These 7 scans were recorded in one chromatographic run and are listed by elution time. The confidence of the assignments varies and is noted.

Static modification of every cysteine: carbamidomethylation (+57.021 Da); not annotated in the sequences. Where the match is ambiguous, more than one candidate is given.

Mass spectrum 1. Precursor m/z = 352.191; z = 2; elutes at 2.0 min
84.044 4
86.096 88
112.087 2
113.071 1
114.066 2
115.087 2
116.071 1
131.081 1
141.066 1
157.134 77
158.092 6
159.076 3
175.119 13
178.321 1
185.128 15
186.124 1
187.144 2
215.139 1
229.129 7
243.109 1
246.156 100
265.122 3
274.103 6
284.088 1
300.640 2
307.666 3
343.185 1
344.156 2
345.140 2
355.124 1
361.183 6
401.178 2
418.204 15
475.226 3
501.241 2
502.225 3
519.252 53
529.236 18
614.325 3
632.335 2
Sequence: ALTGDAR, confident, 99%
Intensity explained: 91%
Bonds covered: 6 of 6
Measured neutral mass: 702.367 Da
Annotated peaks: 86.096 (imm(L/I)); 112.087 (imm(R-NH3)); 131.081 (int(TG-CO)); 141.066 (int(TG-H2O)); 157.134 (a2+); 158.092 (y1-NH3+); 159.076 (int(TG)); 175.119 (y1+); 185.128 (b2+); 187.144 (int(LT-CO)); 215.139 (int(LT)); 229.129 (y2-NH3+); 246.156 (y2+); 274.103 (int(TGD)); 307.666 (y6-H2O++); 343.185 (precursor-H2O++); 344.156 (y3-NH3+); 345.140 (int(TGDA)); 361.183 (y3+); 401.178 (y4-NH3+); 418.204 (y4+); 501.241 (y5-H2O+); 502.225 (y5-NH3+); 519.252 (y5+); 614.325 (y6-H2O+); 632.335 (y6+)

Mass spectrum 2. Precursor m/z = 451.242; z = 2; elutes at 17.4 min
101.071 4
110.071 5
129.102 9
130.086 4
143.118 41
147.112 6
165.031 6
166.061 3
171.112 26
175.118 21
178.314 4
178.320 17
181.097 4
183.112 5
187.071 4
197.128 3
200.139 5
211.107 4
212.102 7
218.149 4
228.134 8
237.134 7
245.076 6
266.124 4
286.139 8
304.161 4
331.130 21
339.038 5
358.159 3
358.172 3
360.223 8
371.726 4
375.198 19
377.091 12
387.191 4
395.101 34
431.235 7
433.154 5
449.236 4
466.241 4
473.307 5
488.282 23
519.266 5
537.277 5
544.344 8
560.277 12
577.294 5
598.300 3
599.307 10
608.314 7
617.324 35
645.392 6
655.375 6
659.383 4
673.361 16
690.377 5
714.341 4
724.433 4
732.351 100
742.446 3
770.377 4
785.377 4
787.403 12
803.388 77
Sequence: VANELAER, fairly confident, 95%
Intensity explained: 25%
Bonds covered: 6 of 7
Measured neutral mass: 900.469 Da
Annotated peaks: 143.118 (a2+); 171.112 (b2+); 175.118 (y1+); 304.161 (y2+); 358.172 (y3-NH3+); 375.198 (y3+); 488.282 (y4+); 617.324 (y5+); 714.341 (y6-NH3+); 785.377 (y7-NH3+)

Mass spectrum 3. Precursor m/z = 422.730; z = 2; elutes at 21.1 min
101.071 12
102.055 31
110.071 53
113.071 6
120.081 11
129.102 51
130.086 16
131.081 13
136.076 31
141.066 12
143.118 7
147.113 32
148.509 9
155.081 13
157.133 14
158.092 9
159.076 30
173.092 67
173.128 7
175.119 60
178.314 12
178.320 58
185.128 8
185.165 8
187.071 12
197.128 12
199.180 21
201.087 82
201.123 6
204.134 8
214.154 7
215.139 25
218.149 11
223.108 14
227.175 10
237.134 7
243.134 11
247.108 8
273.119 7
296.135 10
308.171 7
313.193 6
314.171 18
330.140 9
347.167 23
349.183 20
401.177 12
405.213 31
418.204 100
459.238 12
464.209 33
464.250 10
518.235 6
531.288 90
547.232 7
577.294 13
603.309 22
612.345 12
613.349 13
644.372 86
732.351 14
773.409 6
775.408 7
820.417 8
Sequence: AELLAGDR, fairly confident, 95%
Intensity explained: 50%
Bonds covered: 6 of 7
Measured neutral mass: 843.445 Da
Annotated peaks: 102.055 (imm(E)); 157.133 (int(LA-CO)); 158.092 (y1-NH3+); 173.092 (a2+); 175.119 (y1+); 185.128 (int(LA)); 199.180 (int(LL-CO)); 201.087 (b2+); 215.139 (int(EL-CO)); 227.175 (int(LL)); 243.134 (int(EL)); 273.119 (y2-NH3+); 314.171 (b3+); 330.140 (y3-NH3+); 347.167 (y3+); 401.177 (y4-NH3+); 418.204 (y4+); 531.288 (y5+); 644.372 (y6+); 773.409 (y7+)

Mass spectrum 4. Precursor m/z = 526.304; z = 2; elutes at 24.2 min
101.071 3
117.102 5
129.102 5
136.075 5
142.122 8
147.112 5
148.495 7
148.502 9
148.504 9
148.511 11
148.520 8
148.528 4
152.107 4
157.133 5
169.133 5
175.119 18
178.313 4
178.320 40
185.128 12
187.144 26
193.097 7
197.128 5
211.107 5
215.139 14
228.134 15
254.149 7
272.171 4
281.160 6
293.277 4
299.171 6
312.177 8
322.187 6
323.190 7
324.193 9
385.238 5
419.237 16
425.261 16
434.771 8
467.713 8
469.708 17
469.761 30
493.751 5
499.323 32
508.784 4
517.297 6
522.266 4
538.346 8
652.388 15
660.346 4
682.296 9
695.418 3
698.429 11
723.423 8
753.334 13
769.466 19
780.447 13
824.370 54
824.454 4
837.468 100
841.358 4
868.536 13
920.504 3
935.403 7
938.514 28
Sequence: unassigned
Measured neutral mass: 1050.593 Da

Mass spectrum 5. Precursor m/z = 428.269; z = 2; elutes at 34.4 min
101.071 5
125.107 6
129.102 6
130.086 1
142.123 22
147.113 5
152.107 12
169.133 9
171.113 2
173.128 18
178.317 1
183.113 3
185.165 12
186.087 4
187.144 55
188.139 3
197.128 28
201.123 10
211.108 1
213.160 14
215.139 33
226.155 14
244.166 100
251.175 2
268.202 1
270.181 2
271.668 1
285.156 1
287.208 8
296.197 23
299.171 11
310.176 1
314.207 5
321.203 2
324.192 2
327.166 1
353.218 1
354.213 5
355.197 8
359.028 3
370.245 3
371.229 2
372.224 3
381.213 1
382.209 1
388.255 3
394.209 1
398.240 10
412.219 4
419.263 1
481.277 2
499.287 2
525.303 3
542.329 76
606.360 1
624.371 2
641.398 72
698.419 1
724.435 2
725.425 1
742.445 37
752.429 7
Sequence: LTVLQGPK, tentative, 40%; alternatively LTVLGQPK, doubtful, 25%
Measured neutral mass: 854.523 Da
Annotated peaks (first sequence): 101.071 (imm(Q)); 129.102 (y1-H2O+); 130.086 (y1-NH3+); 147.113 (y1+); 173.128 (int(TV-CO)); 183.113 (int(TV-H2O)); 185.165 (int(VL-CO)); 186.087 (int(QG)); 187.144 (a2+); 197.128 (b2-H2O+); 201.123 (int(TV)); 213.160 (int(VL)); 215.139 (b2+); 226.155 (y2-H2O+); 244.166 (y2+); 271.668 (y5++); 296.197 (b3-H2O+); 299.171 (int(LQG)); 314.207 (b3+); 321.203 (y6++); 398.240 (int(VLQG)); 412.219 (y4-NH3+); 419.263 (precursor-H2O++); 525.303 (y5-NH3+); 542.329 (y5+); 624.371 (y6-NH3+); 641.398 (y6+); 724.435 (y7-H2O+); 725.425 (y7-NH3+); 742.445 (y7+)

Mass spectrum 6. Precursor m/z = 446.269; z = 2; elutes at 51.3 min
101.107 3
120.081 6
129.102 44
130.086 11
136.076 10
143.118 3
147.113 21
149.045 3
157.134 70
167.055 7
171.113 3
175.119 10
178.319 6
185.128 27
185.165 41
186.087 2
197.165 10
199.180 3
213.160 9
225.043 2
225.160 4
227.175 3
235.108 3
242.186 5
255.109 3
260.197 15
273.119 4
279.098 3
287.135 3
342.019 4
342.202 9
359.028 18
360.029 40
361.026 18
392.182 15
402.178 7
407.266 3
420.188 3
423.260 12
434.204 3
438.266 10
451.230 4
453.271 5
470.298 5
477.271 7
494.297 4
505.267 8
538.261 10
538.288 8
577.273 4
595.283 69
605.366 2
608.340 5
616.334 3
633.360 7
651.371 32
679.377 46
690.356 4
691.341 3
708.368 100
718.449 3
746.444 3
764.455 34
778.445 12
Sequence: LVANSFLK, confident, 99%
Intensity explained: 28%
Bonds covered: 7 of 7
Measured neutral mass: 890.523 Da
Annotated peaks: 101.107 (imm(K)); 120.081 (imm(F)); 129.102 (y1-H2O+); 130.086 (y1-NH3+); 147.113 (y1+); 185.165 (a2+); 213.160 (b2+); 255.109 (int(ANS-H2O)); 260.197 (y2+); 273.119 (int(ANS)); 407.266 (y3+); 420.188 (int(ANSF)); 477.271 (y4-NH3+); 494.297 (y4+); 608.340 (y5+); 679.377 (y6+); 778.445 (y7+)
Looks chimeric with: KLLDYLK, charge 2, m/z 446.78; its peaks: 242.186 (b2+); 423.260 (y3+); 470.298 (b4+); 538.288 (y4+); 633.360 (b5+); 651.371 (y5+); 746.444 (b6+); 764.455 (y6+)

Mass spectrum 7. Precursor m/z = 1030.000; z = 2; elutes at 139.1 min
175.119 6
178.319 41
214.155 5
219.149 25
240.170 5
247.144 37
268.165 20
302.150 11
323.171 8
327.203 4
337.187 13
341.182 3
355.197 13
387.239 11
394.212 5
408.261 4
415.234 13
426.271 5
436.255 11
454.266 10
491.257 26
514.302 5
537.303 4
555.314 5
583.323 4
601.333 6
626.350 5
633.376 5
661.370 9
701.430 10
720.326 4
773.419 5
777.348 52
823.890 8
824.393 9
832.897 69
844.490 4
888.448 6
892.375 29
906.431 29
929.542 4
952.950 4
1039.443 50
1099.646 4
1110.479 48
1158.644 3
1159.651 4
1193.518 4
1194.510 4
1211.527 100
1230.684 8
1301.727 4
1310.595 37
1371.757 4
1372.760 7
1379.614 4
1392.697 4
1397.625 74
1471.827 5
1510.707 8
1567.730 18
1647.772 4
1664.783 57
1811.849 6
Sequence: FVFPGLSVTAFDGNDSQTR selected as M+1, fairly confident, 90%
Intensity explained: 77%
Bonds covered: 13 of 18
Measured neutral mass: 2057.985 Da (M+1 peak)
Annotated peaks: 175.119 (y1+); 219.149 (a2+); 247.144 (b2+); 268.165 (int(PGL)); 302.150 (int(FPG)); 355.197 (int(PGLS)); 394.212 (b3+); 415.234 (int(FPGL)); 454.266 (int(PGLSV)); 555.314 (int(PGLSVT)); 633.376 (a6+); 661.370 (b6+); 720.326 (y6+); 777.348 (y7+); 823.890 (y16-H2O++); 824.393 (y16-H2O++ isotope); 832.897 (y16++); 892.375 (y8+); 906.431 (y17++); 1039.443 (y9+); 1110.479 (y10+); 1193.518 (y11-H2O+); 1194.510 (y11-NH3+); 1211.527 (y11+); 1310.595 (y12+); 1379.614 (y13-H2O+); 1397.625 (y13+); 1510.707 (y14+); 1567.730 (b15+); 1647.772 (y16-NH3+); 1664.783 (y16+); 1811.849 (y17+)

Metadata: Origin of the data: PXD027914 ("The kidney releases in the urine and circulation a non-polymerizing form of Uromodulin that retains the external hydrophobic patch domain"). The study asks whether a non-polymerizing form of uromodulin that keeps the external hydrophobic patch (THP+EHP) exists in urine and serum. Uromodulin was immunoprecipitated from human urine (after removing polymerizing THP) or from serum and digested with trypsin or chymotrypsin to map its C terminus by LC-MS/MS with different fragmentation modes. Conditions of this sample: organism: Homo sapiens; method: Orbitrap Fusion Lumos, trypsin digest, EThcD. enzyme=trypsin. The data were collected using HCD fragmentation.